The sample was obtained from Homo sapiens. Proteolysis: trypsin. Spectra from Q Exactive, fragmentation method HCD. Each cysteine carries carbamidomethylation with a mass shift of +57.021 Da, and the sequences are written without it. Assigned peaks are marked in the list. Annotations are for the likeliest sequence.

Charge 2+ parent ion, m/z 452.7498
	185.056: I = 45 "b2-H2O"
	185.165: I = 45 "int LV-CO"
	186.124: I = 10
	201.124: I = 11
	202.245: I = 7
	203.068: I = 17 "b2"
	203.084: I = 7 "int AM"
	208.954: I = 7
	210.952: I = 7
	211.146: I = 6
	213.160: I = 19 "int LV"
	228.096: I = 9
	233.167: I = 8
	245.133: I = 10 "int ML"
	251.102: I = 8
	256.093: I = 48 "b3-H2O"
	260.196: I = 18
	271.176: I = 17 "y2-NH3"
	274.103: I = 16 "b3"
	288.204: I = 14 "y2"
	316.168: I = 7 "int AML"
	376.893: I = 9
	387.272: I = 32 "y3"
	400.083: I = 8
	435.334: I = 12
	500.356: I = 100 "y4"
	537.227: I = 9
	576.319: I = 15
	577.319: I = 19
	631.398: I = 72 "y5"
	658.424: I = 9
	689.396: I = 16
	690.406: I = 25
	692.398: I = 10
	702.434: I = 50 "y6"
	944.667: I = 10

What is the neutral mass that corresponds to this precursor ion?
Computed: 903.485 Da. Method: (m/z − 1.00728) × 2.

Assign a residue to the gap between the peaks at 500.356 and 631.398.
The difference is 131.042, which corresponds to methionine (M), residue mass 131.040.

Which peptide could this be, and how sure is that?
#1 DSAMLVLR	0.99

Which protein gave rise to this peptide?
Nucleoporin NUP188 (NUP188, Q5SRE5), residues 997 to 1004.

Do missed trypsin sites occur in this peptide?
No, none.

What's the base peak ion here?
The m/z 500.356 peak is y4, meaning the last 4 residues (LVLR), charge 1+.

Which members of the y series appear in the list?
y2, y3, y4, y5 and y6.